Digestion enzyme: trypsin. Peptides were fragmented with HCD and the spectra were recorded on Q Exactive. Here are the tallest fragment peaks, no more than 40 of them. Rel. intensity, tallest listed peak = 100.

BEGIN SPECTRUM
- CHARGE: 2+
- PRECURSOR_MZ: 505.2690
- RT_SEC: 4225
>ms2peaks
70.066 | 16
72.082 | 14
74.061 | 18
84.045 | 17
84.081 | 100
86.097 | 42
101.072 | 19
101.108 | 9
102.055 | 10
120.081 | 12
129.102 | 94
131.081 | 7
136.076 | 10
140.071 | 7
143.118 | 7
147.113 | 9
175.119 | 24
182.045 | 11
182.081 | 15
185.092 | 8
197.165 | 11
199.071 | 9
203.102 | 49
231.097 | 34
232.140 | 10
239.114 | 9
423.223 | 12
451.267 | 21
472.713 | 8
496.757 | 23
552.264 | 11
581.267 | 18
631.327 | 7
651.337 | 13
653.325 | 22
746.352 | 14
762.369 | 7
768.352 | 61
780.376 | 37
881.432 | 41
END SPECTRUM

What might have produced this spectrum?
- KLDSDYLR: 99%

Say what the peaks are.
84.081 (imm(K-17)), 86.097 (imm(L/I)), 101.108 (a(1)), 136.076 (imm(Y)), 175.119 (y(1)), 451.267 (y(3)), 496.757 (parent-17^2), 653.325 (y(5)), 768.352 (y(6)), 881.432 (y(7))
Looks chimeric with: TEEVEFEK (2+), giving 147.113 (y(1)), 231.097 (b(2)), 423.223 (y(3)), 552.264 (y(4)), 651.337 (y(5)), 780.376 (y(6))